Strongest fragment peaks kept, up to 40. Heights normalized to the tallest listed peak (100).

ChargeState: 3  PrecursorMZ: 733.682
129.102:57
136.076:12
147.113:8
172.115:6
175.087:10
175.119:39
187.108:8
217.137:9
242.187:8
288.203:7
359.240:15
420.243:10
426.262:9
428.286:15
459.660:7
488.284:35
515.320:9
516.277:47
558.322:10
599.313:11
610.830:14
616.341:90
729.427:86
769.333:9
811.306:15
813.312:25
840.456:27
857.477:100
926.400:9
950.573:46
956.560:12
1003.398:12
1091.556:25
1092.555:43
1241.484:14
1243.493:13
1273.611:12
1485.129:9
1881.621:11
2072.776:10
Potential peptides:
  (+43.01)-AC(+57.02)HQTTALDSDVQLQEAIR (highly likely)
Modifications: carbamylation on the N-terminus and carbamidomethylation on C2
Source protein: Melanocortin-2 receptor accessory protein 2 (MRAP2, Q96G30)
Protein positions: 131-149
Stretches of unproven order: A1-L8, D9-D11
Explained peaks:
129.102:57 n/a
136.076:12 n/a
147.113:8 n/a
172.115:6 n/a
175.087:10 n/a
175.119:39 y1
187.108:8 n/a
217.137:9 n/a
242.187:8 n/a
288.203:7 y2
359.240:15 y3
420.243:10 y7-H2O++
426.262:9 n/a
428.286:15 n/a
459.660:7 n/a
488.284:35 y4
515.320:9 n/a
516.277:47 n/a
558.322:10 n/a
599.313:11 y5-NH3
610.830:14 n/a
616.341:90 y5
729.427:86 y6
769.333:9 n/a
811.306:15 n/a
813.312:25 n/a
840.456:27 y7-NH3
857.477:100 y7
926.400:9 b8
950.573:46 n/a
956.560:12 y8
1003.398:12 n/a
1091.556:25 n/a
1092.555:43 n/a
1241.484:14 n/a
1243.493:13 b11
1273.611:12 n/a
1485.129:9 n/a
1881.621:11 n/a
2072.776:10 n/a

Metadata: Origin (species): Homo sapiens. The digest was prepared with trypsin. Which fragmentation method? HCD.